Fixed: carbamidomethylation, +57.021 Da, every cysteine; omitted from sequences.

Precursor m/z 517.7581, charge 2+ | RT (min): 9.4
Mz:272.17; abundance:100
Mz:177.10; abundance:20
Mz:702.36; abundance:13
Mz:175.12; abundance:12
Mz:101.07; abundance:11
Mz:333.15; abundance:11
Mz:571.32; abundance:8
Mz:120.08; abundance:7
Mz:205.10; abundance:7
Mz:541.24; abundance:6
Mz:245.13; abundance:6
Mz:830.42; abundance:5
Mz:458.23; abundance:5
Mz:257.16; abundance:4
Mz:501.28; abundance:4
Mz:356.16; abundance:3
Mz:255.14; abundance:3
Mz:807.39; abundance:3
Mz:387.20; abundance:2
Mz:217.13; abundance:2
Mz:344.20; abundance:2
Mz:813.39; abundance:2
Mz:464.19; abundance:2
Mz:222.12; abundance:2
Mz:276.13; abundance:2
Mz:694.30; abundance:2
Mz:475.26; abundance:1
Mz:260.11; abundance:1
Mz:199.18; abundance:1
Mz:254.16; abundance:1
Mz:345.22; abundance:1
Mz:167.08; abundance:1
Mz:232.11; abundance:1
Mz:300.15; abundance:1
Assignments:
y1+ +R: 175.12
y2+ +P: 272.17
y3+ +D: 387.20
y4+ +A: 458.23
y5+ +L: 571.32
y6+ +M: 702.36
y7+ +Q: 830.42
b2+ +GF: 205.10
b3+ +Q: 333.15
b4+ +M: 464.19
y2-H2O+: 254.16
y2-NH3+: 255.14
y7-NH3+: 813.39
a2+: 177.10
internal-QM-CO: 232.11
internal-QM: 260.11
internal-FQ: 276.13
internal-LAD: 300.15
imm. Q: 101.07
imm. F: 120.08
Top hit: GFQMLADPR
P(correct): 99%
Chemical formula: C45H71N13O13S
Monoisotopic mass: 1033.5015 Da
Precursor error: +0.1 ppm
Neutral mass: 1033.502 Da
Order not fixed by the main ion series: G1-F2

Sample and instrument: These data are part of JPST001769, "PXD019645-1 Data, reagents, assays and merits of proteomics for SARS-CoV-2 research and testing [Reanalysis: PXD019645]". Digested with trypsin. Measurements were performed with Orbitrap Fusion Lumos as the instrument.